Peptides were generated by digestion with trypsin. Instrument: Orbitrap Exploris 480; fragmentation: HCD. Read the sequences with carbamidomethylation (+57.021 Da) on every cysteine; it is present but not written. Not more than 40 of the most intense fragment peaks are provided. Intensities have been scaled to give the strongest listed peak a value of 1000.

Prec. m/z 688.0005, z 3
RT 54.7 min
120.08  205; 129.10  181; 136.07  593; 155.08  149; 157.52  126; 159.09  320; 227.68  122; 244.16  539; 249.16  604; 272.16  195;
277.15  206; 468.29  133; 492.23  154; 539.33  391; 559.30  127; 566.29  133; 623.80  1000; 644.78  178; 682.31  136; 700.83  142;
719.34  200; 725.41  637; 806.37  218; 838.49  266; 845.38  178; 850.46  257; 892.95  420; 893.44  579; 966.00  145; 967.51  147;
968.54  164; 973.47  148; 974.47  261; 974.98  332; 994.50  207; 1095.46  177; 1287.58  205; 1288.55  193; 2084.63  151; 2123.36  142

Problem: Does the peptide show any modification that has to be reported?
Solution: No, there is none to report.

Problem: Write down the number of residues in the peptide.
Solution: 18 residues.

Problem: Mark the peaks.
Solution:
ion	m/z
y2	244.16
y5	559.30
y6	719.34
y7	806.37
y10	1095.46
b4	468.29
b5	539.33
b6	725.41
b7	838.49
y1-H2O	129.10
y15-H2O^2	845.38
precursor-NH3^3	682.31
immonium W	159.09

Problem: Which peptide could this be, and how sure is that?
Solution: RPTLAWLEDSSSCSDIPK [0.99]

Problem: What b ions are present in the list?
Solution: b4, b5, b6 and b7.

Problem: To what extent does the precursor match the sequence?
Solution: Theoretical m/z 688.0018; mass error -2.0 ppm.